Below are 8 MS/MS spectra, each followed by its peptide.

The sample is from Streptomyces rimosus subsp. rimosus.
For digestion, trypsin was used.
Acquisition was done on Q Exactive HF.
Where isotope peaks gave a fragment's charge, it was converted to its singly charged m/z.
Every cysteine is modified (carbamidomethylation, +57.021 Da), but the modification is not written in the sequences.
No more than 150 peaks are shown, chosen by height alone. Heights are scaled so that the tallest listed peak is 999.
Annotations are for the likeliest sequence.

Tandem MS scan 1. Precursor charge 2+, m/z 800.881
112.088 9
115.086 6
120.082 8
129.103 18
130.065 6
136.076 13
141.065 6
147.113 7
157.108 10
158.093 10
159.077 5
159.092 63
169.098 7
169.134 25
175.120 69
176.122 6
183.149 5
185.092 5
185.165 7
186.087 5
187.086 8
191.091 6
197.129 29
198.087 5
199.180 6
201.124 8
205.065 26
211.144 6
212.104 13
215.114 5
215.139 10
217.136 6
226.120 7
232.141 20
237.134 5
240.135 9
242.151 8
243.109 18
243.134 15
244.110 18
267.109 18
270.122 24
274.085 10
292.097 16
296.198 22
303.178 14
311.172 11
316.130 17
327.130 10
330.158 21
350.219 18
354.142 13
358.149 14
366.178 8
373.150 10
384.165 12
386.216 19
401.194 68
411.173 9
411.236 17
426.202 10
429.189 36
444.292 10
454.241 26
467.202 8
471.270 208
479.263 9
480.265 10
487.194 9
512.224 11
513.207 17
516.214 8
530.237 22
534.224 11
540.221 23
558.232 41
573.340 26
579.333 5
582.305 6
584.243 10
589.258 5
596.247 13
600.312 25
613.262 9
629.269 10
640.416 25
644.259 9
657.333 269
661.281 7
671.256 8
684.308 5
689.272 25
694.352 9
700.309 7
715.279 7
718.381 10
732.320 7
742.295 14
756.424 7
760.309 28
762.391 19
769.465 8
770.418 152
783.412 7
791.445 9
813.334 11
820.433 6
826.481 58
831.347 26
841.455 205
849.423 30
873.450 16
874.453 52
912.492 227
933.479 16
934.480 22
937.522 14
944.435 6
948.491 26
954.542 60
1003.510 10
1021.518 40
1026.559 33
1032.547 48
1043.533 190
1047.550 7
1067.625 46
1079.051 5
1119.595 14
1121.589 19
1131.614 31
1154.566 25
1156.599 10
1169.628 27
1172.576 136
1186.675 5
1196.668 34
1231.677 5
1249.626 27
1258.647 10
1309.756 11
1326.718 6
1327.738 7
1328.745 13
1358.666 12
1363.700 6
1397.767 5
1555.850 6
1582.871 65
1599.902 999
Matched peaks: 175.120 [y1]; 232.141 [y2]; 303.178 [y3]; 471.270 [y5]; 600.312 [y6]; 657.333 [y7]; 770.418 [y8]; 841.455 [y9]; 912.492 [y10]; 1043.533 [y11]; 1172.576 [y12]; 1358.666 [y13]; 186.087 [b3]; 243.109 [b4]; 429.189 [b5]; 558.232 [b6]; 689.272 [b7]; 760.309 [b8]; 831.347 [b9]; 944.435 [b10]; 157.108 [y1-H2O]; 215.114 [y2-NH3]; 454.241 [y5-NH3]; 582.305 [y6-H2O]; 1154.566 [y12-H2O]; 540.221 [b6-H2O]; 671.256 [b7-H2O]; 742.295 [b8-H2O]; 813.334 [b9-H2O]; 158.093 [a3]; 401.194 [a5]; 530.237 [a6]; 661.281 [a7]; 732.320 [a8]; 169.098 [internal PA]; 240.135 [internal PAA]; 242.151 [internal AIG]; 244.110 [internal GW]; 316.130 [internal WE]; 358.149 [internal GGGW]; 373.150 [internal GWE]; 112.088 [imm. R-NH3]; 159.092 [imm. W]; 176.122 [y1 iso1]
Plausible peptides:
1. AGGGWEMAAIGEPAAGR - 99%
Monoisotopic mass: 1599.7464 Da; Intensity explained: 45%; Bonds covered: 13 of 16; Protein's organism: Streptomyces rimosus

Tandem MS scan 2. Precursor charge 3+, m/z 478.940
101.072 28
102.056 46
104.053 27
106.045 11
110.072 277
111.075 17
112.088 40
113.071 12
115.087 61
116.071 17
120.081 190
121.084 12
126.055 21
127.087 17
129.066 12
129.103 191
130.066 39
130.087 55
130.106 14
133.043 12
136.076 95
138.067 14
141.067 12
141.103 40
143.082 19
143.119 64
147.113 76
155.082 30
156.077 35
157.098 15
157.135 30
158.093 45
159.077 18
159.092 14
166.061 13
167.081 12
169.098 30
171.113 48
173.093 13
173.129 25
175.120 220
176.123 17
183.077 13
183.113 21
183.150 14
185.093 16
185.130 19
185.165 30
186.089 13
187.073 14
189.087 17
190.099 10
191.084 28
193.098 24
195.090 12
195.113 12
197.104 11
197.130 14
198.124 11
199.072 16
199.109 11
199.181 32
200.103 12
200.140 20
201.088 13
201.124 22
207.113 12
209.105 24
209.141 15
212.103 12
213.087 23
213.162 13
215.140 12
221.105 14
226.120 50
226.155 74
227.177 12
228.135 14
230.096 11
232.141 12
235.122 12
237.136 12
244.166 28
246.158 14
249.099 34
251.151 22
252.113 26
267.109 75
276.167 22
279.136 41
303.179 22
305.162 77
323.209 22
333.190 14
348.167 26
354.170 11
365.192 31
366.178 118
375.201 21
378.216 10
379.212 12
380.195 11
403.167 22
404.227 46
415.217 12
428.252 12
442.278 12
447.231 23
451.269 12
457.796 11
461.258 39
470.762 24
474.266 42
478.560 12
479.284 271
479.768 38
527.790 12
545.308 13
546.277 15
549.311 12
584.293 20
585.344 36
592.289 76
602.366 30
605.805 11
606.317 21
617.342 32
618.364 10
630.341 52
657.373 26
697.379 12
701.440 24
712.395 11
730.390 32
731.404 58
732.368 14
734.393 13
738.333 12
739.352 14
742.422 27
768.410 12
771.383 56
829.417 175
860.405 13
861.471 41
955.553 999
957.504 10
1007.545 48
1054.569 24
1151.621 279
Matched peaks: 175.120 [y1]; 246.158 [y2]; 617.342 [y6]; 732.368 [y7]; 829.417 [y8]; 415.217 [y8++]; 1054.569 [y10]; 527.790 [y10++]; 1151.621 [y11]; 171.113 [b2]; 158.093 [y1-NH3]; 143.119 [a2]; 101.072 [imm. Q]; 112.088 [imm. R-NH3]; 176.123 [y1 iso1]
Plausible peptides:
1. LGIPPKPDAATQAR - 99%
Monoisotopic mass: 1433.7991 Da; Intensity explained: 17%; Bonds covered: 8 of 13; Protein's organism: Streptomyces rimosus

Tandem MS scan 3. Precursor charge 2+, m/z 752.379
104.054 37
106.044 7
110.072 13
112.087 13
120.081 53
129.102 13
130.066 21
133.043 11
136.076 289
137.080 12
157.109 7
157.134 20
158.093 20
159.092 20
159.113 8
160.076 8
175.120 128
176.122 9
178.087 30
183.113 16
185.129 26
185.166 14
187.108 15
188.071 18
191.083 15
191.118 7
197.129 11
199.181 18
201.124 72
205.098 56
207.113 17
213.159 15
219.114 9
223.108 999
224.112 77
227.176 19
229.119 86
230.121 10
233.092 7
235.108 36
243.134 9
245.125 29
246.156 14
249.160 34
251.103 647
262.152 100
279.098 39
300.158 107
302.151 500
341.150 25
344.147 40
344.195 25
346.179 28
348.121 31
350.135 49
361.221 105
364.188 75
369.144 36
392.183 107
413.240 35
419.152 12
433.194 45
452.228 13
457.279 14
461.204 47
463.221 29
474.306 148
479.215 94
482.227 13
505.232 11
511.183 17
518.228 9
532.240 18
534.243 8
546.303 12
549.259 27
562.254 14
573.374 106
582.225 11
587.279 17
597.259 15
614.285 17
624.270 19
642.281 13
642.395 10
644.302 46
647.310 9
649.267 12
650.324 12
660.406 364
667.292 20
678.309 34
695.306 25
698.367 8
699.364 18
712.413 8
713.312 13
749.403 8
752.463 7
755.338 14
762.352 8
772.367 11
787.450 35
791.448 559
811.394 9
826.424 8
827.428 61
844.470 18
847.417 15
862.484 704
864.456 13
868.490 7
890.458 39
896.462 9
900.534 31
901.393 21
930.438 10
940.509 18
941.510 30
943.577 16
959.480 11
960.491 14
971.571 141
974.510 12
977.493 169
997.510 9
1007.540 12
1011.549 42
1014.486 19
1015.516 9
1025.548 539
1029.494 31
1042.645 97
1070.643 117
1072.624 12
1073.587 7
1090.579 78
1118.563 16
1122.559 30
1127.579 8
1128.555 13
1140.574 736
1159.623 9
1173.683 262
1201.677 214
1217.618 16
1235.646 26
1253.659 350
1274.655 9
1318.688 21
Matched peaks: 175.120 [y1]; 262.152 [y2]; 361.221 [y3]; 474.306 [y4]; 573.374 [y5]; 660.406 [y6]; 791.448 [y7]; 862.484 [y8]; 1025.548 [y9]; 1140.574 [y10]; 1253.659 [y11]; 251.103 [b2]; 364.188 [b3]; 479.215 [b4]; 642.281 [b5]; 713.312 [b6]; 157.109 [y1-H2O]; 158.093 [y1-NH3]; 245.125 [y2-NH3]; 344.195 [y3-NH3]; 457.279 [y4-NH3]; 642.395 [y6-H2O]; 844.470 [y8-H2O]; 1007.540 [y9-H2O]; 1122.559 [y10-H2O]; 1235.646 [y11-H2O]; 233.092 [b2-H2O]; 346.179 [b3-H2O]; 461.204 [b4-H2O]; 624.270 [b5-H2O]; 695.306 [b6-H2O]; 223.108 [a2]; 614.285 [a5]; 159.113 [internal SV-CO]; 185.166 [internal VI-CO]; 187.108 [internal SV]; 201.124 [internal LD-CO]; 207.113 [internal YA-CO]; 213.159 [internal VI]; 229.119 [internal LD]; 235.108 [internal YA]; 279.098 [internal DY]; 350.135 [internal DYA]; 392.183 [internal YLD]; 463.221 [internal LDYA]; 104.054 [imm. M]; 112.087 [imm. R-NH3]; 136.076 [imm. Y]; 137.080 [imm. Y iso1]; 176.122 [y1 iso1]; 224.112 [a2 iso1]; 230.121 [internal LD iso1]
Plausible peptides:
1. SYLDYAMSVIVSR - 99%
Monoisotopic mass: 1502.7439 Da; Intensity explained: 68%; Bonds covered: 11 of 12; Protein's organism: Streptomyces rimosus

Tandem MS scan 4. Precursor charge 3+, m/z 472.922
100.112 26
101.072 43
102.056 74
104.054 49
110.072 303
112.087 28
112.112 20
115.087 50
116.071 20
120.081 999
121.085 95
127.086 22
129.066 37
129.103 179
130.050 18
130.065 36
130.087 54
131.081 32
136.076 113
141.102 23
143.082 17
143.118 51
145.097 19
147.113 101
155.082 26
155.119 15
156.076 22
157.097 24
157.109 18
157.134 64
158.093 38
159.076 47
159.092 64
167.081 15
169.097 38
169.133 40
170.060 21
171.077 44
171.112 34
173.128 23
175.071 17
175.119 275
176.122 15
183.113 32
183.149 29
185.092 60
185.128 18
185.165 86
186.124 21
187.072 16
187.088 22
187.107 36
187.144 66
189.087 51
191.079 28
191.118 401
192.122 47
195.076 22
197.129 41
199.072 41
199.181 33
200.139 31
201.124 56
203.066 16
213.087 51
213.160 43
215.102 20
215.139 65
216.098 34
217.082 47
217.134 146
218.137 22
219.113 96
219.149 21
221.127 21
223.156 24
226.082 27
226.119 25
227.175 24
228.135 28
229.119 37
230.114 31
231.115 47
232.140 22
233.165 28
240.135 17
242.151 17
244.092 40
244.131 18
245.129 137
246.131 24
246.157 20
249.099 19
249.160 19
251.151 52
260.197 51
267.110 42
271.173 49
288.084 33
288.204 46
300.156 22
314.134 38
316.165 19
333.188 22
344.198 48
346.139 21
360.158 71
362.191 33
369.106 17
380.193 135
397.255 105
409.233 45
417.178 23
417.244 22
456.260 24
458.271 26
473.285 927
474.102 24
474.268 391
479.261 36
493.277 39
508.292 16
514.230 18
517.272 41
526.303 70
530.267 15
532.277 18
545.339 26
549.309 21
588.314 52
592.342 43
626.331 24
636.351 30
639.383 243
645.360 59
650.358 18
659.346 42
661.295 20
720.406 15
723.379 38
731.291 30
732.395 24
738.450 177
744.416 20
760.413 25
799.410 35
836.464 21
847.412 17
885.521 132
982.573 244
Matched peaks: 147.113 [y1]; 260.197 [y2]; 397.255 [y3]; 526.303 [y4]; 639.383 [y5]; 738.450 [y6]; 885.521 [y7]; 982.573 [y8]; 549.309 [y9++]; 219.113 [b2]; 129.103 [y1-H2O]; 130.087 [y1-NH3]; 508.292 [y4-H2O]; 417.178 [b4-H2O]; 514.230 [b5-H2O]; 661.295 [b6-H2O]; 191.118 [a2]; 185.092 [internal DP-CO]; 185.165 [internal VL-CO]; 189.087 [internal TD-CO]; 199.072 [internal TD-H2O]; 213.087 [internal DP]; 213.160 [internal VL]; 217.082 [internal TD]; 217.134 [internal PF-CO]; 223.156 [internal HI-CO]; 245.129 [internal PF]; 249.099 [internal EH-H2O]; 251.151 [internal HI]; 267.110 [internal EH]; 314.134 [internal TDP]; 344.198 [internal PFV]; 360.158 [internal DPF]; 380.193 [internal LEH]; 479.261 [internal VLEH]; 493.277 [internal LEHI]; 723.379 [internal PFVLEH]; 102.056 [imm. E]; 110.072 [imm. H]; 120.081 [imm. F]; 121.085 [imm. F iso1]; 192.122 [a2 iso1]; 218.137 [internal PF-CO iso1]; 246.131 [internal PF iso1]
Plausible peptides:
1. AFTDPFVLEHIK - 99%
Monoisotopic mass: 1415.7449 Da; Intensity explained: 50%; Bonds covered: 10 of 11; Protein's organism: Streptomyces rimosus

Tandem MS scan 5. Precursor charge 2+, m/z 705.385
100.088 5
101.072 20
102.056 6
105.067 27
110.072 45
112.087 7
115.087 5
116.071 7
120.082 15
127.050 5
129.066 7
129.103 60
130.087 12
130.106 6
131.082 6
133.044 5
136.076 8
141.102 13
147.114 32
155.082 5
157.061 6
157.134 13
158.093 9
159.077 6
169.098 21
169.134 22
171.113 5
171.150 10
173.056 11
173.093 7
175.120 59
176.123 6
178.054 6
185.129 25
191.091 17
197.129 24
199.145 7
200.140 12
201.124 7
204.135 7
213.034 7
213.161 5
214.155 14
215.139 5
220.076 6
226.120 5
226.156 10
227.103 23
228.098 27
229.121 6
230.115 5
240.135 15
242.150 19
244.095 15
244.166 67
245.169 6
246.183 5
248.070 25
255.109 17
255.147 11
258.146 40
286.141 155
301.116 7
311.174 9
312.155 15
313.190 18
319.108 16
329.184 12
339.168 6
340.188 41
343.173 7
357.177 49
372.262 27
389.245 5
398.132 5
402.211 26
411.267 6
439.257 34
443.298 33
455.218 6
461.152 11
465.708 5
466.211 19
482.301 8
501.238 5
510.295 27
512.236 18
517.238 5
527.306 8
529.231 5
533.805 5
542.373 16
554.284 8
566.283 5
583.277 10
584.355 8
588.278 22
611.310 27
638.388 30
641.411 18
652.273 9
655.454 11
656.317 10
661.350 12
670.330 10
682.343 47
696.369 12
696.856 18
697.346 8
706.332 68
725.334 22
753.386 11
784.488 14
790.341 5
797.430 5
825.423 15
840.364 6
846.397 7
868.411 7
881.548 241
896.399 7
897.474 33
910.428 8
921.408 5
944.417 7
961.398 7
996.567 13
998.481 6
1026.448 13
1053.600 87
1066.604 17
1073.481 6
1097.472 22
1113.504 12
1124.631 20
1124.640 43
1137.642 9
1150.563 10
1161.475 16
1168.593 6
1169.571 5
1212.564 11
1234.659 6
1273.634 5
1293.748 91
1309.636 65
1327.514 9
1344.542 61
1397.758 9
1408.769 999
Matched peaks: 147.114 [y1]; 244.166 [y2]; 372.262 [y3]; 443.298 [y4]; 542.373 [y5]; 655.454 [y6]; 784.488 [y7]; 881.548 [y8]; 996.567 [y9]; 1053.600 [y10]; 527.306 [y10++]; 1124.631 [y11]; 173.056 [b2]; 286.141 [b3]; 357.177 [b4]; 529.231 [b6]; 868.411 [b9]; 129.103 [y1-H2O]; 130.087 [y1-NH3]; 226.156 [y2-H2O]; 339.168 [b4-H2O]; 258.146 [a3]; 329.184 [a4]; 242.150 [internal LAG]; 244.095 [internal AGD]; 340.188 [internal PEL]; 439.257 [internal PELV]; 455.218 [internal DPEL]; 510.295 [internal PELVA]; 638.388 [internal PELVAK]; 102.056 [imm. E]; 130.106 [y1-H2O iso1]; 245.169 [y2 iso1]
Plausible peptides:
1. GDLAGDPELVAKPK - 99%
Monoisotopic mass: 1408.7562 Da; Intensity explained: 30%; Bonds covered: 12 of 13; Protein's organism: Streptomyces rimosus

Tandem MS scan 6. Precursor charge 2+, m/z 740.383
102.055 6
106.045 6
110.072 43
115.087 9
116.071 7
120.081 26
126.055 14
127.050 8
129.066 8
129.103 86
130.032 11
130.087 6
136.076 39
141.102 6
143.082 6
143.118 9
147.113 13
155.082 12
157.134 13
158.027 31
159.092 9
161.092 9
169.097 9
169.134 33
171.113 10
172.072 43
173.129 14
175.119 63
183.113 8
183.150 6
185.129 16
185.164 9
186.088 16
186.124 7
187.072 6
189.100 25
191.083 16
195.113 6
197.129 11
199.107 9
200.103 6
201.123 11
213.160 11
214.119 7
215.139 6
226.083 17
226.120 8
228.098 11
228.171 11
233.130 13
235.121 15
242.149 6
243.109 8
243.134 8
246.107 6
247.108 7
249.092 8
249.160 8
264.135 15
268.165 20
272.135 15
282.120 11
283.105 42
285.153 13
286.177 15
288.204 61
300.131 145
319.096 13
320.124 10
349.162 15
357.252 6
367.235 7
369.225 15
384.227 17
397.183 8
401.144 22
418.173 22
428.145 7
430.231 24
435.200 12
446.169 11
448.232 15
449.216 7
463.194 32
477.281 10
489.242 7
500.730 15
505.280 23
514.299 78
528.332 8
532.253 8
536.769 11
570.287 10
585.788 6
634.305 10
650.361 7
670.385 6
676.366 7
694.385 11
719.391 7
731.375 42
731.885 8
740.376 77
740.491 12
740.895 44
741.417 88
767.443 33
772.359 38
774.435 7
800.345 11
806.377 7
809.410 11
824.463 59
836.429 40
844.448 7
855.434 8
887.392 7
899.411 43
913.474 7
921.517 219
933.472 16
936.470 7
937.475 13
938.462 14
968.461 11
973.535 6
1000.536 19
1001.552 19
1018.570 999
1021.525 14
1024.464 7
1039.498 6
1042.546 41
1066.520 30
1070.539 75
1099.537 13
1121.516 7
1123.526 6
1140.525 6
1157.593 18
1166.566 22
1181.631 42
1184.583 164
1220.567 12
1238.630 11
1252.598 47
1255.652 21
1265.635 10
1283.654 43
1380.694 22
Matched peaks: 175.119 [y1]; 694.385 [y6]; 809.410 [y7]; 937.475 [y8]; 1066.520 [y9]; 1252.598 [y10]; 1380.694 [y11]; 228.171 [b2]; 731.375 [precursor-H2O++]; 102.055 [imm. E]; 120.081 [imm. F]; 159.092 [imm. W]
Plausible peptides:
1. VKWEQDGTLTFR - 90%
Monoisotopic mass: 1478.7518 Da; Intensity explained: 7%; Bonds covered: 7 of 11; Protein's organism: Streptomyces rimosus

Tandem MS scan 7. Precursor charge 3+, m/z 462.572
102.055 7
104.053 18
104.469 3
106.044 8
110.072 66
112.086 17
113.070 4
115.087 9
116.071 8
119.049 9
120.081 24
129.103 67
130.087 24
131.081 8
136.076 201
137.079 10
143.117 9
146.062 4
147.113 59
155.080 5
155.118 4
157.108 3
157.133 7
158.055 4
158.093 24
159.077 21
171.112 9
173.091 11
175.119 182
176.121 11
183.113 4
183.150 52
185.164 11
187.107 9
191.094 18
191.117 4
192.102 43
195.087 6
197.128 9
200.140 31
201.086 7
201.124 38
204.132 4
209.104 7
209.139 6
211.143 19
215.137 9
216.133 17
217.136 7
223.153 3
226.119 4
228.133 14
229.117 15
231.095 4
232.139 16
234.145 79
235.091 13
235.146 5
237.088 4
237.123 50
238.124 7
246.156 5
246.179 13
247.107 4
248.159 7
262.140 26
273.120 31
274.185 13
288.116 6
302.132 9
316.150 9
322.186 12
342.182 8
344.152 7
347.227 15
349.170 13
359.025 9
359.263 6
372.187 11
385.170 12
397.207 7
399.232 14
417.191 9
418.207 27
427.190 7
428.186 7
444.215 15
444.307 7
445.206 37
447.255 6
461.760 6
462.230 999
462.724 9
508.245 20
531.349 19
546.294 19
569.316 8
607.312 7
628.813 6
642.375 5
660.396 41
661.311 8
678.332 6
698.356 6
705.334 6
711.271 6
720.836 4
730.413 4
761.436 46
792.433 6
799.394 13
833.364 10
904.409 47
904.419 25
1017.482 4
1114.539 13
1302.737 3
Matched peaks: 175.119 [y1]; 546.294 [y5]; 661.311 [y6]; 833.364 [y8]; 417.191 [y8++]; 904.409 [y9]; 1017.482 [y10]; 1114.539 [y11]; 372.187 [y11+++]; 159.077 [b2]; 157.108 [y1-H2O]; 158.093 [y1-NH3]; 131.081 [a2]; 112.086 [imm. R-NH3]; 176.121 [y1 iso1]
Plausible peptides:
1. SALPIAGDDGDAKR - 90%
Monoisotopic mass: 1384.6947 Da; Intensity explained: 13%; Bonds covered: 8 of 13; Protein's organism: Streptomyces rimosus

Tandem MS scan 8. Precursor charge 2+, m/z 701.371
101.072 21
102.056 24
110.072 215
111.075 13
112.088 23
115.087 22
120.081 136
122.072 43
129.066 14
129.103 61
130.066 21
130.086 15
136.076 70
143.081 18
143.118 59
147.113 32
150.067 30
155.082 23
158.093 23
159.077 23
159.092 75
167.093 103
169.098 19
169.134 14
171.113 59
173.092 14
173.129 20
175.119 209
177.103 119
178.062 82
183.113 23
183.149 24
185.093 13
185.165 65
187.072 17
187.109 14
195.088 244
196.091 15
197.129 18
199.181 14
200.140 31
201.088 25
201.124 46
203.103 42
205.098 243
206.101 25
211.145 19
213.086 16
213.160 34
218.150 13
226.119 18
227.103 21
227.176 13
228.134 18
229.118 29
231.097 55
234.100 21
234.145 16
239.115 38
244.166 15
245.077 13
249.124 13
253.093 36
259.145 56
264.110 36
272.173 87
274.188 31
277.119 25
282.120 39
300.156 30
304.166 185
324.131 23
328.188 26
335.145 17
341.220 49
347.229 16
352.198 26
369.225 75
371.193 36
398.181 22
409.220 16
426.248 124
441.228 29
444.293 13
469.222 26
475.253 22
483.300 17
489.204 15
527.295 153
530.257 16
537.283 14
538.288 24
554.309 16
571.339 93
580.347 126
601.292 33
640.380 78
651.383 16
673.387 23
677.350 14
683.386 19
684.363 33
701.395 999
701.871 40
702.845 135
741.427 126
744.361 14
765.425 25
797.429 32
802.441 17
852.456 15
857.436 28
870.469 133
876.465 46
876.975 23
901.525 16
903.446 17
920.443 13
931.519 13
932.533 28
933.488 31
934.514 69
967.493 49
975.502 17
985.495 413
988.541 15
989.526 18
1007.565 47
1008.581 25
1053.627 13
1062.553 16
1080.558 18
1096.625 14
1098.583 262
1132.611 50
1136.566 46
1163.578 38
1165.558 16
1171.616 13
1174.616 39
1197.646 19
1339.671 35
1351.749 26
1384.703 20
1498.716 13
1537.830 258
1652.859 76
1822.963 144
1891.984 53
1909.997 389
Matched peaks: 175.119 [y1]; 272.173 [y2]; 369.225 [y3]; 426.248 [y4]; 527.295 [y5]; 640.380 [y6]; 741.427 [y7]; 870.469 [y8]; 985.495 [y9]; 1098.583 [y10]; 1197.646 [y11]; 205.098 [b2]; 304.166 [b3]; 158.093 [y1-NH3]; 352.198 [y3-NH3]; 409.220 [y4-NH3]; 852.456 [y8-H2O]; 967.493 [y9-H2O]; 744.361 [b7-H2O]; 857.436 [b8-H2O]; 177.103 [a2]; 328.188 [internal VID]; 475.253 [internal FVID]; 102.056 [imm. E]; 112.088 [imm. R-NH3]; 120.081 [imm. F]; 206.101 [b2 iso1]
Plausible peptides:
1. GFVIDETITGPPR - 99%
Monoisotopic mass: 1400.7300 Da; Intensity explained: 31%; Bonds covered: 11 of 12; Protein's organism: Streptomyces rimosus